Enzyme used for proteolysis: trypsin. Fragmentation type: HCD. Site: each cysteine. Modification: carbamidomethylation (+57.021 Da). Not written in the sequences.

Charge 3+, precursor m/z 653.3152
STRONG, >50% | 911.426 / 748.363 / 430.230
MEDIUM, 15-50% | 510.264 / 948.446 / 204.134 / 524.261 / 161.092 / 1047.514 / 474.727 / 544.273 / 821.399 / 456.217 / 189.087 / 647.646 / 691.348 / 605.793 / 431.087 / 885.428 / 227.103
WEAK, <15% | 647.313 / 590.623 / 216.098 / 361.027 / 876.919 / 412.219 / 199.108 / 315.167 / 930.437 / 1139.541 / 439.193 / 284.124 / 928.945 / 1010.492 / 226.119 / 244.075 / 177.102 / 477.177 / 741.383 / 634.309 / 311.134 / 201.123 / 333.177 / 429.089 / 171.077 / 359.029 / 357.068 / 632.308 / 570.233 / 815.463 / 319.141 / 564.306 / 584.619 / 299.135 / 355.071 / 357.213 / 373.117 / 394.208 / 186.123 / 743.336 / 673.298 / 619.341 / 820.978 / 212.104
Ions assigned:
ion	m/z
y(2) +GK	204.134
y(3) +E	333.177
y(4) +P	430.230
y(5) +N	544.273
y(6) +F	691.348
y(7) +G	748.363
y(8) +Y	911.426
y(8)²⁺	456.217
y(9) +V	1010.492
y(10) +E	1139.541
y(13)²⁺ +TLK	741.383
y(14)²⁺ +C	821.399
y(15)²⁺ +Q	885.428
y(15)³⁺	590.623
y(16)²⁺ +S	928.945
b(2) +TS	189.087
b(4) +QC	477.177
b(8)	948.446
b(8)²⁺	474.727
b(9) +V	1047.514
b(9)²⁺	524.261
b(10)²⁺ +Y	605.793
b(11)²⁺ +G	634.309
y(2)-H2O	186.123
y(3)-H2O	315.167
y(4)-H2O	412.219
y(15)-NH3²⁺	876.919
b(2)-H2O	171.077
b(3)-H2O	299.135
b(6)-H2O	673.298
b(8)-H2O	930.437
a(2)	161.092
p-H2O³⁺	647.313
p-NH3³⁺	647.646
internal PE-CO	199.108
internal NP	212.104
internal SQ	216.098
internal PE	227.103
internal PEG	284.124
internal GFN	319.141
internal KEV	357.213
Peptide candidates:
* TSQCTLKEVYGFNPEGK | 0.99
PTMs: only the fixed ones | Formula: C85H132N22O29S | Calculated mass: 1956.9251 Da | Explained intensity: 81% | Bond coverage: 13 of 16 | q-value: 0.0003 | Order not fixed by the main ion series: T5-K7, G16-K17